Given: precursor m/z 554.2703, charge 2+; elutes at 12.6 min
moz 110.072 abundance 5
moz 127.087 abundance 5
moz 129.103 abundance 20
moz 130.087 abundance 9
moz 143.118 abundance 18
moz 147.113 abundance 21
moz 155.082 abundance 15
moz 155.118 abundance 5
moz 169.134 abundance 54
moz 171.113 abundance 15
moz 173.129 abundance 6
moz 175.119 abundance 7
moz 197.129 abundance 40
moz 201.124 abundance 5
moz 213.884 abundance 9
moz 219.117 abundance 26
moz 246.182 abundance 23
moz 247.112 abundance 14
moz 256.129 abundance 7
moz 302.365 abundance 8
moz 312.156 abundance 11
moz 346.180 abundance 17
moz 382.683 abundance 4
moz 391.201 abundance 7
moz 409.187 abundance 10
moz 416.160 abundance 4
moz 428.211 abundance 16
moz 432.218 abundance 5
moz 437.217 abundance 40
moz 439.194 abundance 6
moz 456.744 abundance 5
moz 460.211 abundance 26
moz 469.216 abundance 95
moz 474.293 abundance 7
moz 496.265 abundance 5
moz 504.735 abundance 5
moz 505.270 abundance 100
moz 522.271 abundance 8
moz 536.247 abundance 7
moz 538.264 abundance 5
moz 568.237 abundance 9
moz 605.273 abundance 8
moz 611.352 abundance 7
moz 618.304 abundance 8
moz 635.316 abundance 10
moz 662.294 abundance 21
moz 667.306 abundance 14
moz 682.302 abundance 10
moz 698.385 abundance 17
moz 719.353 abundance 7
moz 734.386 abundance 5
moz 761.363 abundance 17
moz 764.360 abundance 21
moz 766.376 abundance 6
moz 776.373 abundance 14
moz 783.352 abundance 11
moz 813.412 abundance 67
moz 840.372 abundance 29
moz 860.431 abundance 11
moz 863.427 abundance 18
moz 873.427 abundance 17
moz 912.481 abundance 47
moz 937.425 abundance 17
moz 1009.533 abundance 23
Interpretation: VAPGTC(+57.02)ISM(+15.99)R
Match confidence: 99%
Modifications: carbamidomethylation on C6 and oxidation on M9; Molecular formula: C44H78N14O15S2; Error: +4.3 ppm; Matched intensity: 32%; Backbone bonds with an ion: 8 of 9; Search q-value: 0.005; Neutral mass: 1106.526 Da; Order taken from the database: S8-M9
Peaks accounted for: 143.118 -> a2+, 171.113 -> b2+, 175.119 -> y1+, 256.129 -> internal PGT, 409.187 -> y3+, 416.160 -> internal PGTC(+57.02), 437.217 -> y8-CH4SO++, 460.211 -> y8-H2O++, 469.216 -> y8++, 504.735 -> y9++, 522.271 -> y4+, 618.304 -> y5-CH4SO+, 682.302 -> y5+, 719.353 -> y6-CH4SO+, 776.373 -> y7-CH4SO+, 783.352 -> y6+, 840.372 -> y7+, 873.427 -> y8-CH4SO+, 937.425 -> y8+
Further peaks fit a co-eluting peptide: VPVDSHVEVK (2+), giving 147.113 -> y1+, 197.129 -> b2+, 246.182 -> y2+, 474.293 -> y4+, 611.352 -> y5+, 635.316 -> b6+, 698.385 -> y6+, 734.386 -> b7+, 813.412 -> y7+, 863.427 -> b8+, 912.481 -> y8+, 1009.533 -> y9+

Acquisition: The specimen is from Legionella pneumophila. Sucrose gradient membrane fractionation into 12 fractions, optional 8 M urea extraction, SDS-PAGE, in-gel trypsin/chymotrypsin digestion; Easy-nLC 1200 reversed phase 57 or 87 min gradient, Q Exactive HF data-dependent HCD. The digest was prepared with trypsin. Fragmentation | HCD.